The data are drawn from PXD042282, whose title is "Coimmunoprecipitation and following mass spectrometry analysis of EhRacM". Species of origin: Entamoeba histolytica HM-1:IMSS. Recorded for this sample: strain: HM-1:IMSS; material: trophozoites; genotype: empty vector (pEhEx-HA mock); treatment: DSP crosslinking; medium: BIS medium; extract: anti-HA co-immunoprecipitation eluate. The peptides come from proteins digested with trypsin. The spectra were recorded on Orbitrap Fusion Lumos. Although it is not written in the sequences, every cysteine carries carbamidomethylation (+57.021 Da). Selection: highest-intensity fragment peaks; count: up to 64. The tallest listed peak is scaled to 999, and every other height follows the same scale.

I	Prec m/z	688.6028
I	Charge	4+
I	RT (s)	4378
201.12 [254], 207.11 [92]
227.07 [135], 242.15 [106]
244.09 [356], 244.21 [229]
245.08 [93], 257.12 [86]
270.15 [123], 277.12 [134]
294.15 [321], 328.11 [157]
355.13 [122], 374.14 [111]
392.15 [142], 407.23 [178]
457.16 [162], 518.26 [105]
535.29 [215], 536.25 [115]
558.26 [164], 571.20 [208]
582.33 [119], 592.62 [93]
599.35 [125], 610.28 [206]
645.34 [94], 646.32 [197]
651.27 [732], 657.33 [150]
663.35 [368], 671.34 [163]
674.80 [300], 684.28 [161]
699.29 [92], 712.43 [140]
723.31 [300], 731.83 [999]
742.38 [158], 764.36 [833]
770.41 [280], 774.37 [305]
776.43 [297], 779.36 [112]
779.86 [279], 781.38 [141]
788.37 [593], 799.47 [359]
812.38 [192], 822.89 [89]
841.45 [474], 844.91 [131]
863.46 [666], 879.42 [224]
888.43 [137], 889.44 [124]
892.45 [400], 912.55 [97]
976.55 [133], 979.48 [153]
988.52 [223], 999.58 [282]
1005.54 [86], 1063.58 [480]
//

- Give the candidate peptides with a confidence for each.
    SRYEDIKPDDENLLSLSLQQIM[+15.9949]K 99%

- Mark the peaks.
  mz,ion
201.12,int LS
227.07,int ED-H2O
242.15,int LQ
244.09,int EN
245.08,int ED
257.12,int QQ
277.12,y2-NH3
294.15,y2
328.11,int PDD
407.23,y3
457.16,int PDDE
518.26,y4-NH3
535.29,y4
536.25,b4
571.20,int PDDEN
592.62,b15 3+
599.35,y5-CH4SO
610.28,b10 2+
646.32,y5-NH3
651.27,b5
663.35,y5
674.80,b11 2+
684.28,int PDDENL
712.43,y6-CH4SO
723.31,b12-NH3 2+
731.83,b12 2+
764.36,b6
776.43,y6
779.36,b13-H2O 2+
779.86,b13-NH3 2+
788.37,b13 2+
799.47,y7-CH4SO
844.91,b14 2+
863.46,y7
879.42,b15-H2O 2+
888.43,b15 2+
892.45,b7
912.55,y8-CH4SO
976.55,y8
979.48,b17-H2O 2+
999.58,y9-CH4SO
1063.58,y9

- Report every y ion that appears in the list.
  y2, y3, y4, y5, y6, y7, y8 and y9.

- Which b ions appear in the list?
  b4, b5, b6, b7, b10, b11, b12, b13, b14 and b15.